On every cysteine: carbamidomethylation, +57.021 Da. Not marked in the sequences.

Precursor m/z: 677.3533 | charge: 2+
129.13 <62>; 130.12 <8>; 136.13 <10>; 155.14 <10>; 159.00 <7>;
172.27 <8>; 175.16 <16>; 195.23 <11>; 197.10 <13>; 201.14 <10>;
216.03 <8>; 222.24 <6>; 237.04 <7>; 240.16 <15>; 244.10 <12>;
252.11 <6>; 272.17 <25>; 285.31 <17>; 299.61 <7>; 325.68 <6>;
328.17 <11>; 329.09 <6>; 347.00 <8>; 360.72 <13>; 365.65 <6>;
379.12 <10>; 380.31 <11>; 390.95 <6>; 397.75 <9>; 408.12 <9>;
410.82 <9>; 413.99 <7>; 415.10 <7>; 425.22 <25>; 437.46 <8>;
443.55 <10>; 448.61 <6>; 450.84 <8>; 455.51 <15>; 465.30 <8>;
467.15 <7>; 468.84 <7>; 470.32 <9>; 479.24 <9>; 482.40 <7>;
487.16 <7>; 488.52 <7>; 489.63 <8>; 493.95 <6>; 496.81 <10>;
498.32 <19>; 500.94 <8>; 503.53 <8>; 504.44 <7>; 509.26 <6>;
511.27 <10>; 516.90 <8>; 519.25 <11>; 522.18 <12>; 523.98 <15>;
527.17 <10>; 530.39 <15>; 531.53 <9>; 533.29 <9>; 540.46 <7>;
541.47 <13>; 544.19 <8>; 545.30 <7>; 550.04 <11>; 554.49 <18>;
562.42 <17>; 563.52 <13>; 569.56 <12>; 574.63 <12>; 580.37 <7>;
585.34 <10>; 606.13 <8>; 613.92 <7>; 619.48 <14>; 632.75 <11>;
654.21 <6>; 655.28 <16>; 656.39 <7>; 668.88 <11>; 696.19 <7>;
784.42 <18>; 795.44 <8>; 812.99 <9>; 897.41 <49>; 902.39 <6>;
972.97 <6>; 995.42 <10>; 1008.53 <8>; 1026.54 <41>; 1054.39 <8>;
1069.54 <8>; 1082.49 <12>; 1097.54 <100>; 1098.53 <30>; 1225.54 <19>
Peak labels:
175.16 y1
425.22 y3
655.28 y5
784.42 y6
897.41 y7
1026.54 y8
1097.54 y9
1225.54 y10
1008.53 y8-18
240.16 b2-17
328.17 b3 or y5(2+)
136.13 immonium Y
656.39 y5 13C
1098.53 y9 13C
Candidates, best first:
  KKAEIETEYSR (secure)
Calculated monoisotopic mass: 1352.6936 Da
Precursor mass error: -1.1 ppm
Bonds covered: 8 of 10
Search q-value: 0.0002
Species: Rattus norvegicus
Order taken from the database: T7-E8, Y9-S10

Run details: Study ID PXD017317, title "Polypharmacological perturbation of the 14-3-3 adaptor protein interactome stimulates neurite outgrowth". The biological source of the sample is Rattus norvegicus. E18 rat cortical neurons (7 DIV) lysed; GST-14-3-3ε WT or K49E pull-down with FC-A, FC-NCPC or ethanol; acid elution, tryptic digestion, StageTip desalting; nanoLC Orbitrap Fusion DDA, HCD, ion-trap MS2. Experimental condition: material: cortical neuron lysate; time: 7 days in vitro; extract: GST-14-3-3 epsilon pull-down. The protease here was trypsin. Recorded on Orbitrap Fusion. Fragment masses are of low resolution, good to about 0.5 m/z.